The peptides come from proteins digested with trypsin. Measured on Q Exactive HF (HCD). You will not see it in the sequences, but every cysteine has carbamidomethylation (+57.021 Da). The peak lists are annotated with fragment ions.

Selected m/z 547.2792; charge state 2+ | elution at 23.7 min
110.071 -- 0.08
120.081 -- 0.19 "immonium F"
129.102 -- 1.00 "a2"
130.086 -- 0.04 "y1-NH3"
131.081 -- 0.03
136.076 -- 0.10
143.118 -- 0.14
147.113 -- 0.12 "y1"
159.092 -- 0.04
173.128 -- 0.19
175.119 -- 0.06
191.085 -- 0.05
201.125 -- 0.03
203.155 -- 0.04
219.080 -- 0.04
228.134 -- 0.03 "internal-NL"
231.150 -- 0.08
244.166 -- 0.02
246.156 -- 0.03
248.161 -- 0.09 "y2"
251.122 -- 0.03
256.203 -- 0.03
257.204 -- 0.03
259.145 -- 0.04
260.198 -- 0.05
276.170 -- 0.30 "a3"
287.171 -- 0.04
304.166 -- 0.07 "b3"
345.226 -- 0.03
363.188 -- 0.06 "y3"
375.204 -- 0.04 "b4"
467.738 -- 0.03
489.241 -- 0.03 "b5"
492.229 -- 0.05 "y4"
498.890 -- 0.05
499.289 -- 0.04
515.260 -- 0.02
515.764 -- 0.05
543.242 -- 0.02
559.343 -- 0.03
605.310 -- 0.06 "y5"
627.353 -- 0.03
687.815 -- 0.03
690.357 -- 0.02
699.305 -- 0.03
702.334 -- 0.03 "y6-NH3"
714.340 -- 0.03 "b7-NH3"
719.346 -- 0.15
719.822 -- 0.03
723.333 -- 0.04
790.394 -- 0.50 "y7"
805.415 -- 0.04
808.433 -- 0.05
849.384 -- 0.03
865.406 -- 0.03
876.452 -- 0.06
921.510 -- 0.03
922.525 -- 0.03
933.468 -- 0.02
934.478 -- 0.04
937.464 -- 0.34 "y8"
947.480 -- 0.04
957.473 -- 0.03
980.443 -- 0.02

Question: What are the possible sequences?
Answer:
* GVFANLEDTK - 99%